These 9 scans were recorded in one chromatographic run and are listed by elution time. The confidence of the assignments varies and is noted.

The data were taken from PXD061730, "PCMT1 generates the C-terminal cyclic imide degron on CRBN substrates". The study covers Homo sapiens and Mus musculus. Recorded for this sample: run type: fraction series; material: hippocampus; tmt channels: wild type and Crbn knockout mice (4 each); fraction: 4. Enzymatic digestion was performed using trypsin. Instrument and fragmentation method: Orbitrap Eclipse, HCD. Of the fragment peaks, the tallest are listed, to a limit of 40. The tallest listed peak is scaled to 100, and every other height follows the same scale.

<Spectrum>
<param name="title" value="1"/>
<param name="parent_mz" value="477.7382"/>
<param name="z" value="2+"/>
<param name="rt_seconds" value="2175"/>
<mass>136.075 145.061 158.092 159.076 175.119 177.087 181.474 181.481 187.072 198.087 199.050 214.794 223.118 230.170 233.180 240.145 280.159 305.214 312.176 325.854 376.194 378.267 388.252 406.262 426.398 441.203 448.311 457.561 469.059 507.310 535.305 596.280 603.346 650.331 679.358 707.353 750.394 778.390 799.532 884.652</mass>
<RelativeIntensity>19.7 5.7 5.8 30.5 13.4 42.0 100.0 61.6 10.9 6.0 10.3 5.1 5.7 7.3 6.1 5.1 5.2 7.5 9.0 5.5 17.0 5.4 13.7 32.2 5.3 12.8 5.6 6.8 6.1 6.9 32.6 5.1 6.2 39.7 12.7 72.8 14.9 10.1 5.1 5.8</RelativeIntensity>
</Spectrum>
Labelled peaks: 159.076 is y2-H2O | 177.087 is y2 | 305.214 is whole tag | 378.267 is a1 | 406.262 is b1 | 507.310 is a2 | 535.305 is b2 | 650.331 is b3 | 679.358 is a4 | 707.353 is b4 | 750.394 is a5 | 778.390 is b5
Putative IDs:
1. [+304.2071]-TEN[+0.9840]GASA (very strong, 98%)
Calculated mass: 953.4626 Da; Precursor error: -0.8 ppm; Intensity explained: 45%; Stretches of unproven order: S6-A7

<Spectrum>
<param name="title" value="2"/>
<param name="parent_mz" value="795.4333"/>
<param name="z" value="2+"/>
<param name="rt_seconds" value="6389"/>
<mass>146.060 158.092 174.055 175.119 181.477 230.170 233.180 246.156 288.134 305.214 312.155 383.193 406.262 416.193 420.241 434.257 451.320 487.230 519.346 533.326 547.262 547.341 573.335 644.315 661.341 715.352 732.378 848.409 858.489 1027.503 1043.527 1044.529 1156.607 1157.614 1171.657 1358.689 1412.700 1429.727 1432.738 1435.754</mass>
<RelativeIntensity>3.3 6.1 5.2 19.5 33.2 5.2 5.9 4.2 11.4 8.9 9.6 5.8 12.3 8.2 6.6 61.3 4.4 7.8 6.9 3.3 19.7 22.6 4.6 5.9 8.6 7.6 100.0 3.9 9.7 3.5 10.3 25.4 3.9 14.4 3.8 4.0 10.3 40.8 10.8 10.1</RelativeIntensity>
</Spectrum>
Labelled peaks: 158.092 is y1-NH3 | 175.119 is y1 | 246.156 is y2 | 288.134 is internal-PW[+3.9949] | 305.214 is whole tag | 312.155 is internal-PVD | 383.193 is internal-PVDA | 406.262 is a1 | 416.193 is internal-PW[+3.9949]Q | 434.257 is b1 | 487.230 is internal-APW[+3.9949]Q | 519.346 is a2 | 547.262 is y4-NH3 | 547.341 is b2 | 644.315 is y5-NH3 | 661.341 is y5 | 715.352 is y6-NH3 | 732.378 is y6 | 858.489 is b5 | 1043.527 is y9 | 1156.607 is y10
Putative IDs:
1. [+304.2071]-EIPVDAPW[+3.9949]QAR (strong, 85%)
2. something unlisted (very weak, 15%)
Calculated mass: 1588.8534 Da; Precursor error: -0.8 ppm; Intensity explained: 64%; From protein: Amine oxidase [flavin-containing] A (Maoa, Q64133); Taxon: Mus musculus; Stretches of unproven order: P3-D5, P7-Q9

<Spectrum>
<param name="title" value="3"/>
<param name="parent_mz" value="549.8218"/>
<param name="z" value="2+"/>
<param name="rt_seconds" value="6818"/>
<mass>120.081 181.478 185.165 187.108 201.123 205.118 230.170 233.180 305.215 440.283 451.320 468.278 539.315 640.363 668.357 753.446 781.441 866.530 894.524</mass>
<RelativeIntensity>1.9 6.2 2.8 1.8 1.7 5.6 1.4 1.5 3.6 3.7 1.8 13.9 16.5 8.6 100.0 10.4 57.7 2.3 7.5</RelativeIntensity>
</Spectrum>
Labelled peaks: 187.108 is y2-H2O | 205.118 is y2 | 305.215 is whole tag | 440.283 is a1 | 468.278 is b1 | 539.315 is b2 | 640.363 is a3 | 668.357 is b3 | 753.446 is a4 | 781.441 is b4 | 866.530 is a5 | 894.524 is b5
Putative IDs:
1. [+304.2071]-YAELLVS (very strong, 98%)
Calculated mass: 1097.6293 Da; Precursor error: -0.2 ppm; Intensity explained: 93%; Stretches of unproven order: V6-S7

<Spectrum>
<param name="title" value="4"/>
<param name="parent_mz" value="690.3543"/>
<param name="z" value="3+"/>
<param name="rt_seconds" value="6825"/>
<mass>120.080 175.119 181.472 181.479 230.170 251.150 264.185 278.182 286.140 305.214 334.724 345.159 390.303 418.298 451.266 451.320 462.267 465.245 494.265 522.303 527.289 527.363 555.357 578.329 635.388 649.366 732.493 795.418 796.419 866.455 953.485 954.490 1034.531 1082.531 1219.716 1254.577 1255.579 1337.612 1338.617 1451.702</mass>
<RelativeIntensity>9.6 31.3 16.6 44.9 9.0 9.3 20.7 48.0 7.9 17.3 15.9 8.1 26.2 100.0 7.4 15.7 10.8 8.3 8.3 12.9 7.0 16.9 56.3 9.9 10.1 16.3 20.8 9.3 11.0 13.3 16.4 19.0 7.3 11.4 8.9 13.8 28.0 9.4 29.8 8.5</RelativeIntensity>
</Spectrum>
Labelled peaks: 175.119 is y1 | 251.150 is internal-HL | 278.182 is b2 2+ | 305.214 is whole tag | 334.724 is b3 2+ | 345.159 is internal-AC[+57.0215]I | 390.303 is a1 | 418.298 is b1 | 451.266 is y3 | 494.265 is b6 2+ | 522.303 is y4 | 527.363 is a2 | 555.357 is b2 | 635.388 is y5 | 795.418 is y6 | 866.455 is y7 | 953.485 is y8 | 954.490 is y8 iso1 | 1082.531 is y9 | 1254.577 is y11 | 1337.612 is y12-CH4SO
Putative IDs:
1. [+304.2071]-IHLM[+15.9949]GDESAC[+57.0215]IAYIR (very strong, 99%)
Calculated mass: 2068.0406 Da; Precursor error: +0.2 ppm; Intensity explained: 61%; Stretches of unproven order: G5-D6, Y13-I14

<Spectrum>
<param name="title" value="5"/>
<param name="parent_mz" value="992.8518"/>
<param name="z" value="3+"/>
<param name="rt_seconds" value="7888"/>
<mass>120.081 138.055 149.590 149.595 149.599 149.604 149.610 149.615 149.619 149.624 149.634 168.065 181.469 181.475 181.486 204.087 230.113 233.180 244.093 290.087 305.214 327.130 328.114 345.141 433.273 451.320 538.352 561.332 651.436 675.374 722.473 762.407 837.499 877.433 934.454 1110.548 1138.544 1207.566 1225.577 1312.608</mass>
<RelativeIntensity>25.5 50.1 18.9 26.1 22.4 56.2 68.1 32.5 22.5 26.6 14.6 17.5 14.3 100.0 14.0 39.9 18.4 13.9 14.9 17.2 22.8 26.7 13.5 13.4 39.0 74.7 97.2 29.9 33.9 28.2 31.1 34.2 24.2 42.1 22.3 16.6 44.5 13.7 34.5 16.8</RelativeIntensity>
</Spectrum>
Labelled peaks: 120.081 is imm(F) | 230.113 is internal-TQ | 244.093 is internal-QD | 305.214 is whole tag | 327.130 is internal-TQD-H2O | 345.141 is internal-TQD | 433.273 is b1 | 451.320 is y1 | 538.352 is y2 | 561.332 is b2 | 651.436 is y3 | 675.374 is b3 | 722.473 is y4 | 762.407 is b4 | 837.499 is y5 | 877.433 is b5 | 934.454 is b6 | 1110.548 is a8 | 1138.544 is b8 | 1207.566 is b9-H2O | 1225.577 is b9 | 1312.608 is b10
Putative IDs:
1. [+304.2071]-QQNSN[+0.9840]GGFSSTQDTVVALDALSK[+304.2071] (very strong, 99%)
Calculated mass: 2975.5333 Da; Precursor error: +0.1 ppm; Intensity explained: 55%; Stretches of unproven order: G7-F8, T11-L18

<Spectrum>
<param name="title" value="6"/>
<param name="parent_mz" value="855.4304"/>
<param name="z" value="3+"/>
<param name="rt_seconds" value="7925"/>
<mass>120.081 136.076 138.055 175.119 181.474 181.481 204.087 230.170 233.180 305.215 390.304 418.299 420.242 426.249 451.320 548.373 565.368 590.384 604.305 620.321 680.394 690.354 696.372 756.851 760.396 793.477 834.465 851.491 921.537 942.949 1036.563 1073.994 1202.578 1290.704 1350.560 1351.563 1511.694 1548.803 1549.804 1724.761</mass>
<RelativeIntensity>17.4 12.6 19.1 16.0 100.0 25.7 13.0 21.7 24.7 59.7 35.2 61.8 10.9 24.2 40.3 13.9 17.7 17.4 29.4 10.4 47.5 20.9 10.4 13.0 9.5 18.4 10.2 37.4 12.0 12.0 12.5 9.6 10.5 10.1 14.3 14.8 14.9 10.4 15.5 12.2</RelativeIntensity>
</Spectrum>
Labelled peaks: 120.081 is imm(F) | 305.215 is whole tag | 390.304 is a1 | 418.299 is b1 | 426.249 is y4 2+ | 451.320 is y1 | 565.368 is b2 | 680.394 is b3 | 793.477 is b4 | 834.465 is y4-NH3 | 851.491 is y4 | 921.537 is b5 | 942.949 is y12 2+ | 1036.563 is b6 | 1073.994 is y14 2+ | 1511.694 is y9-NH3
Putative IDs:
1. [+304.2071]-IFDLQDW[+31.9898]SQEDERDK[+304.2071] (strong, 85%)
2. something unlisted (very weak, 15%)
Calculated mass: 2563.2688 Da; Precursor error: +0.2 ppm; Intensity explained: 49%; From protein: Succinate--CoA ligase [ADP-forming] subunit beta, mitochondrial (Sucla2, Q9Z2I9); Taxon: Mus musculus; Stretches of unproven order: W7-D11, E12-D14

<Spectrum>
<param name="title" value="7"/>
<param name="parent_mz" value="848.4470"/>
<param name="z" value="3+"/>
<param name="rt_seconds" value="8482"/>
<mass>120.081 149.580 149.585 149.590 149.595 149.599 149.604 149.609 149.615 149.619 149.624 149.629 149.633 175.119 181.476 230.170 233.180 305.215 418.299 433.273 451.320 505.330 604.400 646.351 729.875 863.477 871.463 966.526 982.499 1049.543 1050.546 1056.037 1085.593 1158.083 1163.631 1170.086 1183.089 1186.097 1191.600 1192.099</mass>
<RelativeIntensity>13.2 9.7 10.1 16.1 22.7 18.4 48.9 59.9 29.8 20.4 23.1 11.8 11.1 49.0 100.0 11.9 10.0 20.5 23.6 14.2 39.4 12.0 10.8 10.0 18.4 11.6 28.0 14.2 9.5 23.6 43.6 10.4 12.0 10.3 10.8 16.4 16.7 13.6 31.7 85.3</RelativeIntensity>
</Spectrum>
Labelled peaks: 120.081 is imm(F) | 175.119 is y1 | 305.215 is whole tag | 433.273 is b1 | 646.351 is y6 | 871.463 is y8 | 966.526 is b6 | 982.499 is y18 2+ | 1056.037 is y19 2+ | 1085.593 is y10
Putative IDs:
1. [+304.2071]-QFLSGELEVELTPQGTLAER, carrying a sodium ion in place of a proton (+21.982 Da) at an undetermined site (weak, 40%)
2. something unlisted (weak, 60%)

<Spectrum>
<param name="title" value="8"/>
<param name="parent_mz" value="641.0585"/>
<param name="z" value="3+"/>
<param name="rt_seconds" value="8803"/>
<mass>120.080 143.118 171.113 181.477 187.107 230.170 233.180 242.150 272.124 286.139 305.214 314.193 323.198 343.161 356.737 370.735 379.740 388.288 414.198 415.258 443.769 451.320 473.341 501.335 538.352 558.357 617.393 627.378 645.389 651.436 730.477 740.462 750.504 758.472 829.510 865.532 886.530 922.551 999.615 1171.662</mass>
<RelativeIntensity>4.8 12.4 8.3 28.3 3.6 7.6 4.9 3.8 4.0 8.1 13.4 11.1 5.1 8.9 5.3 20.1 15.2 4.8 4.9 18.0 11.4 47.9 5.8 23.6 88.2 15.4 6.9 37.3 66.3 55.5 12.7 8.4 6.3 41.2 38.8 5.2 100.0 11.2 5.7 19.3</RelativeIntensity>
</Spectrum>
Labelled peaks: 143.118 is internal-GI-CO | 171.113 is internal-GI | 242.150 is internal-LAG | 272.124 is internal-GDV | 286.139 is internal-IGD | 305.214 is whole tag | 343.161 is internal-GIGD | 451.320 is y1 | 473.341 is a2 | 501.335 is b2 | 538.352 is y2 | 558.357 is b3 | 617.393 is a4 | 627.378 is b4-H2O | 645.389 is b4 | 651.436 is y3 | 730.477 is a5 | 740.462 is b5-H2O | 750.504 is y4 | 758.472 is b5 | 829.510 is b6 | 865.532 is y5 | 886.530 is b7 | 922.551 is y6 | 999.615 is b8 | 1171.662 is b10
Putative IDs:
1. [+304.2071]-PVGSLAGIGDVLSK[+304.2071] (strong, 90%)
Calculated mass: 1920.1541 Da; Precursor error: -0.2 ppm; Intensity explained: 82%; Stretches of unproven order: P1-V2

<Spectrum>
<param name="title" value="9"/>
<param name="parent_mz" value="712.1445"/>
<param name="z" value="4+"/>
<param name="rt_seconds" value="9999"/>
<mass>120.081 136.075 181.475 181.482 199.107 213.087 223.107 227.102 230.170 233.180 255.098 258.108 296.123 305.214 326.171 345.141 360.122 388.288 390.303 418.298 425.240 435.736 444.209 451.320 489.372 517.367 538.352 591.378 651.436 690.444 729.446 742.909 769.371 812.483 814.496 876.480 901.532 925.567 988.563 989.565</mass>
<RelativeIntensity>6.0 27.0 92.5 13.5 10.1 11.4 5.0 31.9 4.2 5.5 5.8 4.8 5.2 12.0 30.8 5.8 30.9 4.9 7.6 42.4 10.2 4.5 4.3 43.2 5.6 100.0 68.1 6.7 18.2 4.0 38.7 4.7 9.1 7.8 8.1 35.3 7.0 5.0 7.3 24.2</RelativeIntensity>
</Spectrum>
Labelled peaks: 136.075 is imm(Y) | 199.107 is internal-PE-CO | 213.087 is internal-PD | 227.102 is internal-PE | 258.108 is internal-EQ | 305.214 is whole tag | 326.171 is internal-PEV | 345.141 is internal-SEQ | 360.122 is internal-PDM[+15.9949] | 390.303 is a1 | 418.298 is b1 | 425.240 is internal-PEVV | 444.209 is internal-VSEQ | 451.320 is y1 | 489.372 is a2 | 517.367 is b2 | 538.352 is y2 | 651.436 is y3 | 729.446 is b4 | 812.483 is b5-CH4SO | 814.496 is y4 | 876.480 is b5 | 901.532 is y5 | 925.567 is b6-CH4SO | 988.563 is y6 | 989.565 is b6
Putative IDs:
1. [+304.2071]-LVPDM[+15.9949]IPEVVSEQVSSYLSK[+304.2071] with an M+1 precursor (very strong, 99%)
Calculated mass: 2843.5487 Da; Intensity explained: 78%; From protein: Cytosolic non-specific dipeptidase (Cndp2, Q9D1A2); Taxon: Mus musculus; Stretches of unproven order: P3-D4, P7-V14